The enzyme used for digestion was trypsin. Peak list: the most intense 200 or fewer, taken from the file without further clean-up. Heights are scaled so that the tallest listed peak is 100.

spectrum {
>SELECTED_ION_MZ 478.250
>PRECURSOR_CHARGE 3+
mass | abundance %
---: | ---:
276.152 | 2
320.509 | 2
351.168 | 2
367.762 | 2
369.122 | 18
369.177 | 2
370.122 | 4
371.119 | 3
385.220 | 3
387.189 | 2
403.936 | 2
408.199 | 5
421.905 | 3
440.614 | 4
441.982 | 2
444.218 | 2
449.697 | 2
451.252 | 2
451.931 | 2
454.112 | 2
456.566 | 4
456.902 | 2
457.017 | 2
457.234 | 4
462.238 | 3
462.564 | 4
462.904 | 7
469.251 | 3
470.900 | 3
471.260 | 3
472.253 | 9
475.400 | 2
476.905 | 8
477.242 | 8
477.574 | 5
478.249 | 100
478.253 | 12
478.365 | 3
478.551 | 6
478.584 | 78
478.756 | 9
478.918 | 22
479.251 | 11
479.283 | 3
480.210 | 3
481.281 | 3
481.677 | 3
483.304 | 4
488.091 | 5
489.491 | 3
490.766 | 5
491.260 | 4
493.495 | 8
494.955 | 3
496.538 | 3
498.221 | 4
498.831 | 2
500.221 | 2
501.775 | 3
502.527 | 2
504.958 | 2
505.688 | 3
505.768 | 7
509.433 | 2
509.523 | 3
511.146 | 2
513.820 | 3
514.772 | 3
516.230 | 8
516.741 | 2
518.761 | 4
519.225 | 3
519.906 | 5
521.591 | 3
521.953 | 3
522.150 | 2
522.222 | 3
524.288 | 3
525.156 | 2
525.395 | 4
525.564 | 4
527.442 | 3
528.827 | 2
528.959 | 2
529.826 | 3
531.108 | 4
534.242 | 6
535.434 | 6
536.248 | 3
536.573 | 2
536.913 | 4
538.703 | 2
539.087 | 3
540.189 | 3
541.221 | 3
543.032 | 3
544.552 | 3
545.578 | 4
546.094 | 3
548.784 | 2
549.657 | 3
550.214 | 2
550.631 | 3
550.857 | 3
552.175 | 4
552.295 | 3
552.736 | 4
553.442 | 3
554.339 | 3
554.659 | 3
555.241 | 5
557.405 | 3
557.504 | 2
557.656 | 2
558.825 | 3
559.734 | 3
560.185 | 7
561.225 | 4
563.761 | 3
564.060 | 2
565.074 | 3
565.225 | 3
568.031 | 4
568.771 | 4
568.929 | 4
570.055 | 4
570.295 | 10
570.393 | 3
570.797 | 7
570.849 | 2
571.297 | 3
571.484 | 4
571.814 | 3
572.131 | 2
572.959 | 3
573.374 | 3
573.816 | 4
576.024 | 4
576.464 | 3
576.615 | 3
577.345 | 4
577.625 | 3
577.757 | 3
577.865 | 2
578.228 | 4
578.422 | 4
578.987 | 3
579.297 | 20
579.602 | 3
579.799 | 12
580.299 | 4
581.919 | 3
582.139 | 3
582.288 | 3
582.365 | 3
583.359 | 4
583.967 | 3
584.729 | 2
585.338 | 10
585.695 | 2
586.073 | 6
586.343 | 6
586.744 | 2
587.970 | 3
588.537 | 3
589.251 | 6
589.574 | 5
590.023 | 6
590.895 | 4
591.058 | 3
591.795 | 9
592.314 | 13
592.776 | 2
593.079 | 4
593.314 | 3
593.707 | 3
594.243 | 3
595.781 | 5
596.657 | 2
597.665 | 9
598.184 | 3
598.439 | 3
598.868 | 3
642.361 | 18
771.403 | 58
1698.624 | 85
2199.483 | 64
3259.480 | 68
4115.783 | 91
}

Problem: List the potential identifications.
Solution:
- RVESLGEKEEEK [very high, 99%]

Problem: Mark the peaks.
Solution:
385.220,b3
387.189,y3-18
472.253,b4
478.249,prec(3+)
505.768,b9-18(2+)
514.772,b9(2+)
516.230,y4-18
534.242,y4
570.295,b10-18(2+)
570.797,b10-18(2+) M+1
571.297,b10-18(2+) M+2
579.297,b10(2+)
579.799,b10(2+) M+1
580.299,b10(2+) M+2
585.338,b5
586.343,b5 M+1
642.361,b6
771.403,b7

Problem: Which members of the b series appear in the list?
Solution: b3, b4, b5, b6, b7, b9 and b10.

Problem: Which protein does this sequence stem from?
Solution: Iron hydrogenase (CD630_32580, Q180A2), residues 447 to 458.